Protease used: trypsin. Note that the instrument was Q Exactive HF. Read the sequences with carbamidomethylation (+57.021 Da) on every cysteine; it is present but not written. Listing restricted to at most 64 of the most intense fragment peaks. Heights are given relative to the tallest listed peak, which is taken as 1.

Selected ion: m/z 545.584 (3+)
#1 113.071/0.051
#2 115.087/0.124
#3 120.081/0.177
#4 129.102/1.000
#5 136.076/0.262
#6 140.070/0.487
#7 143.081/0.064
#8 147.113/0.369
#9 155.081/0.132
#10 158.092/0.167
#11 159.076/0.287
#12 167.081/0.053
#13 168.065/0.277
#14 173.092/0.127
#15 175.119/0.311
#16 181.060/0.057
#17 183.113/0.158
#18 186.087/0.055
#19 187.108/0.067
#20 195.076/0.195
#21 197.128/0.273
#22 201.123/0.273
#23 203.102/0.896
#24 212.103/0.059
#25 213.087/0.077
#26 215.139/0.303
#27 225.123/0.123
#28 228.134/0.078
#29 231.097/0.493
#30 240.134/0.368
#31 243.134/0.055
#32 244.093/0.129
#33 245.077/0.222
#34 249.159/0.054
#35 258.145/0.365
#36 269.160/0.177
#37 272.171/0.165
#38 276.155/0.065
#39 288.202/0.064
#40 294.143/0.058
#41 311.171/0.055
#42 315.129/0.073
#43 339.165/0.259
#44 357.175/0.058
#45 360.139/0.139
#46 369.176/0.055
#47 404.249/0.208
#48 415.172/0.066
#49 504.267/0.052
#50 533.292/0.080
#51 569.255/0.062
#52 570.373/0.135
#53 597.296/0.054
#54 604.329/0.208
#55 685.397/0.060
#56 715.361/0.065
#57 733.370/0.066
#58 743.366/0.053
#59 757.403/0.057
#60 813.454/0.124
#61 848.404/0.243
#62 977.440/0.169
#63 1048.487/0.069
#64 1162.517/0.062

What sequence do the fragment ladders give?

Precursor neutral mass is 1633.730 Da (m/z 545.584, charge state 3+).

y series from the C-terminal end, starting value H2O + H+ (19.018):
y1 147.113: +128.095 = K
y2 276.155: +129.042 = E
y3 404.249: +128.094 = K
y4 533.292: +129.043 = E
y5 604.329: +71.037 = A
y6 733.370: +129.041 = E
y7 848.404: +115.034 = D
y8 977.440: +129.036 = E
y9 1048.487: +71.047 = A
y10 1162.517: +114.030 = N
Remaining mass between the last y ion and MH+: 472.22 = residues not identified by this step

Take a proton (1.007) as the start and read the b series from the N-terminus:
b2 231.097: +230.090 = a gap that fits E + T, or M + V (order open)
b3 360.139: +129.042 = E

From b 360.139, y 1162.517 and the neutral mass: 113.09 = L/I

What the steps support is <230.090>ELNAEDEAEKEK; they leave the rest open. L is written for L/I.

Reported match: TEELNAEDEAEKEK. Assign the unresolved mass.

230.090: TE, 230.090 by calculation
The peptide's calculated mass is 1633.732 Da.

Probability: 99%
Fragment ions:
129.102  y1-H2O
147.113  y1
203.102  a2
213.087  b2-H2O
231.097  b2
258.145  y2-H2O
276.155  y2
315.129  internal-NAE
339.165  internal-ELN-H2O
357.175  internal-ELN
360.139  b3
404.249  y3
533.292  y4
569.255  b5-H2O
604.329  y5
715.361  y6-H2O
733.370  y6
848.404  y7
977.440  y8
1048.487  y9
1162.517  y10